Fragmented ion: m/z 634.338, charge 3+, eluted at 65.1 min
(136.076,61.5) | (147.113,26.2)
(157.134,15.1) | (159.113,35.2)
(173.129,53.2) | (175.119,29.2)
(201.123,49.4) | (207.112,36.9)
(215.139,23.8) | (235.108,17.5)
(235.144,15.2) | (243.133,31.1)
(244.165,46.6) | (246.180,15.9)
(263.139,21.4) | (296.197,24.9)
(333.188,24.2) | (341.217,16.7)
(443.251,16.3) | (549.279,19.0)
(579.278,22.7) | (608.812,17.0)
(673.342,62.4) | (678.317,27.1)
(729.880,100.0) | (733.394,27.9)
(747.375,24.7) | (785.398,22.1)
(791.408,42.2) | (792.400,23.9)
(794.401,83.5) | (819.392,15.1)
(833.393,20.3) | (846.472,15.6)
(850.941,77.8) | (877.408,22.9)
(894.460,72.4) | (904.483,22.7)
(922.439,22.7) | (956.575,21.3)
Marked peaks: y1+ 175.119; y3+ 333.188; y10++ 608.812; y11++ 673.342; y12++ 729.880; y13++ 794.401; y14++ 850.941; y15++ 894.460; b2+ 201.123; b4+ 443.251; y13-H2O++ 785.398; b3-H2O+ 296.197; a2+ 173.129; int LE-CO 215.139; int LE 243.133
Candidate peptides:
* LSLEIEQLELQ(+0.98)RDSAR (confidence 50%)
* LSLEIEQ(+0.98)LELQRDSAR (confidence 45%)
Protein match: C4b-binding protein alpha chain (C4BPA, P04003)
Residues: 574-589
Organism: Homo sapiens
Precursor neutral mass: 1899.992 Da

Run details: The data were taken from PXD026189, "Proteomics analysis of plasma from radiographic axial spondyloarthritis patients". Biological source: Homo sapiens. The digestion used trypsin. The measurements were made on Q Exactive HF.